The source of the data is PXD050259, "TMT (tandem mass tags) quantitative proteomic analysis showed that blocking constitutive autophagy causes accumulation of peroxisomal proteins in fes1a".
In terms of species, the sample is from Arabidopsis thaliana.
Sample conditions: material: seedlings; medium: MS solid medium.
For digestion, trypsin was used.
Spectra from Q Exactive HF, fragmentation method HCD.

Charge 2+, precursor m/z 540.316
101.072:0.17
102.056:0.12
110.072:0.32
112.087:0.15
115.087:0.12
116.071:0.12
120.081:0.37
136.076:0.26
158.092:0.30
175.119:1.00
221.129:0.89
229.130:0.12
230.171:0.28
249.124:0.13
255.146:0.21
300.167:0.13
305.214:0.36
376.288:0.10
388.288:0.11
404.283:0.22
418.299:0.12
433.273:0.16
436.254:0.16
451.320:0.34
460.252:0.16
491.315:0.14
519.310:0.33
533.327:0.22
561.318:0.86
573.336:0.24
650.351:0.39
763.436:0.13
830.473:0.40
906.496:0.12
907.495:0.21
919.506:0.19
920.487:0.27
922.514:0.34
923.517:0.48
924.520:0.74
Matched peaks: 112.09: immonium R-NH3, 158.09: y_1-NH3, 175.12: y_1, 229.13: y_2-NH3, 300.17: y_3-NH3, 305.21: tag ion, 376.29: a_1, 404.28: b_1, 491.32: a_2, 519.31: b_2, 561.32: y_5, 650.35: b_3, 763.44: b_4
Possible sequences: {"[TMTpro]-VDMIAAR": "99%"}
Molecular formula: C40[13C]7H83N11[15N]2O13S
Calculated monoisotopic mass: 1078.6130 Da
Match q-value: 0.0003
Measured neutral mass: 1078.617 Da